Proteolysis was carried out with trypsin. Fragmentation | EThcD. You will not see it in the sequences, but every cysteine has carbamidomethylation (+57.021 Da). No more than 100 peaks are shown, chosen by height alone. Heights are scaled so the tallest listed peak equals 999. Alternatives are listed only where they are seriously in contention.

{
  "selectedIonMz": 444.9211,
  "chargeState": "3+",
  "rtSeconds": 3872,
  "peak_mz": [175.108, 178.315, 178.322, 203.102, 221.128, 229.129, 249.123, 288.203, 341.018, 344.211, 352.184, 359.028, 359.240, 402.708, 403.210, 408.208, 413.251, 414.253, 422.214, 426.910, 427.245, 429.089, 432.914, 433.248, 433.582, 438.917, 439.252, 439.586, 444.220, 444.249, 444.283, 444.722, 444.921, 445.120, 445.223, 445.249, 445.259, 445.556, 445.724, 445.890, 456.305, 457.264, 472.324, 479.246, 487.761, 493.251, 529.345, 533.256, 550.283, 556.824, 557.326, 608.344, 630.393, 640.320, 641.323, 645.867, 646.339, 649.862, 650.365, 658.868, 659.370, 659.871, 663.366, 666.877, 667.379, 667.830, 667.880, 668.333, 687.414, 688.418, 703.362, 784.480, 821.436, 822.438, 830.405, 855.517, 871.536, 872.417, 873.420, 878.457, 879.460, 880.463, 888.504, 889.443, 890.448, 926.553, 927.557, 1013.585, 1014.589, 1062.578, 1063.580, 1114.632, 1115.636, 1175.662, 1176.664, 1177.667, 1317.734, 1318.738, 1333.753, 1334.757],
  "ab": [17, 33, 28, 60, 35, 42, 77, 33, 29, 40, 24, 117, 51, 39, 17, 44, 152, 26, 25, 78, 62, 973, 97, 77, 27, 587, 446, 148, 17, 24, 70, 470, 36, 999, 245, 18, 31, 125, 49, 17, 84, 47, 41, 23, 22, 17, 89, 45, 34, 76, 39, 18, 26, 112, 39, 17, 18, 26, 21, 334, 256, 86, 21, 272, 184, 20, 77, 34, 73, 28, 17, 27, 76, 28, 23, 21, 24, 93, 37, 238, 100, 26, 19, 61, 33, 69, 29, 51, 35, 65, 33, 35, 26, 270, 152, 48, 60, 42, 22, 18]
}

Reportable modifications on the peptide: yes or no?
No reportable modification.

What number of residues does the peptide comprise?
Residue count: 14.

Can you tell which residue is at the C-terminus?
Residue: arginine (R).

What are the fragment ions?
438.92: parent-H2O 3+, 439.25: parent-H2O 3+ isotope, 666.88: parent 2+, 1175.66: c(13), 878.46: c(10), 667.38: parent 2+ isotope, 1176.66: c(13) isotope, 439.59: parent-H2O 3+ 2nd isotope, 879.46: c(10) isotope, 529.35: y(5), 456.31: z(4), 667.88: parent 2+ 2nd isotope, 821.44: c(9), 556.82: y(12)-H2O 2+, 687.41: y(7), 926.55: z(10), 1062.58: c(12), 203.10: b(2), 359.24: y(3), 1013.59: z(11), 1177.67: c(13) 2nd isotope, 533.26: b(6), 408.21: c(4), 472.32: y(4), 344.21: y(7) 2+, 557.33: y(12)-H2O 2+ isotope, 444.92: parent 3+, 1014.59: z(11)+H, 1114.63: z(12), 550.28: c(6), 288.20: y(2), 1063.58: c(12) isotope, 927.56: z(10)+H, 822.44: c(9) isotope, 688.42: y(7) isotope, 784.48: z(8), 630.39: y(6), 880.46: c(10) 2nd isotope, 1115.64: z(12)+H, 871.54: y(9), 479.25: c(5), 855.52: z(9), 608.34: z(13) 2+, 175.11: a(2), 703.36: b(8)

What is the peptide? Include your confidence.
1. TTTSAAIGTGLALR, firm, 99%